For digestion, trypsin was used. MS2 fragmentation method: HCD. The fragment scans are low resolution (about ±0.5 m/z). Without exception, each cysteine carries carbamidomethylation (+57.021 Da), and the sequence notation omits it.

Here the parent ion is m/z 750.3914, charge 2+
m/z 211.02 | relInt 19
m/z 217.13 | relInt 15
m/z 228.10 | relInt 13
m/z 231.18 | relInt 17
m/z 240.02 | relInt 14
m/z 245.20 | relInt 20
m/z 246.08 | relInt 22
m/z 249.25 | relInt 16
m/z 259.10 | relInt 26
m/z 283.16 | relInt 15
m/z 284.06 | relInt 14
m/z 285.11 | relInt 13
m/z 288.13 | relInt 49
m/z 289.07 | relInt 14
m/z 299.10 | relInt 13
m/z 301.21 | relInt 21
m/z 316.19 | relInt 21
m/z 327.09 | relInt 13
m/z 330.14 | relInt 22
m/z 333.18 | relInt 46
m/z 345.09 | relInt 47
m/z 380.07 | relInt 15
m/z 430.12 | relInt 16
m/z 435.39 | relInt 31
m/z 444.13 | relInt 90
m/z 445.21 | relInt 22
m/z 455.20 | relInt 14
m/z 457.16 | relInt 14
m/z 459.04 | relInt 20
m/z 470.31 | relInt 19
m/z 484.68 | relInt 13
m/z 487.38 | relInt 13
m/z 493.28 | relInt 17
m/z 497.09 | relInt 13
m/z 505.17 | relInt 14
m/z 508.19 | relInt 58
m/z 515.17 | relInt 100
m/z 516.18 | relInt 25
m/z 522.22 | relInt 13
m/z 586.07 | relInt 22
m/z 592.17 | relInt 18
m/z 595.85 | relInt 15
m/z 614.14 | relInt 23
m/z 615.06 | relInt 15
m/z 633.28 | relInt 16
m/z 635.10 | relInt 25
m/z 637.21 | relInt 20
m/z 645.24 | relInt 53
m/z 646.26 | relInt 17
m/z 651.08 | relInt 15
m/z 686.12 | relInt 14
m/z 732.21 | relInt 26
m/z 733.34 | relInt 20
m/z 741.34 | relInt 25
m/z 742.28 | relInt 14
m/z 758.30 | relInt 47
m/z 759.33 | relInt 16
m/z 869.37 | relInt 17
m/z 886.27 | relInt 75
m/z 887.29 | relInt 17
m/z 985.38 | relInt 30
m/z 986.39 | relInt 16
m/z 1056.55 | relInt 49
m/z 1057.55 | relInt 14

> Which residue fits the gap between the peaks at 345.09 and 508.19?
The gap equals 163.10 and corresponds to tyrosine (Y), which has a residue mass of 163.06.

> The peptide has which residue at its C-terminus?
That is alanine (A).

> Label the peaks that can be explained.
ion	m/z
y2-H2O	228.10
y2	246.08
b2	259.10
a3	288.13
b3-NH3	299.10
b3	316.19
y3-H2O	327.09
y3	345.09
b4	444.13
b4 isotope	445.21
y8++	493.28
b5-H2O	497.09
y4	508.19
b5	515.17
b5 isotope	516.18
b6	614.14
y5	645.24
y5 isotope	646.26
y6	758.30
y6 isotope	759.33
y7-NH3	869.37
y7	886.27
y7 isotope	887.29
y8	985.38
y8 isotope	986.39
y9	1056.55
y9 isotope	1057.55

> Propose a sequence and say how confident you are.
[-17.0265]-QFGQAVQLHYVRA
P(correct): 0.99
Other contenders: nothing close

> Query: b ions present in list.
b2, b3, b4, b5 and b6.

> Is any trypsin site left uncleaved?
Number missed: 1, directly after R12.

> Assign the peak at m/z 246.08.
Assignment for m/z 246.08: y2, i.e. the last 2 residues (RA), charge 1+.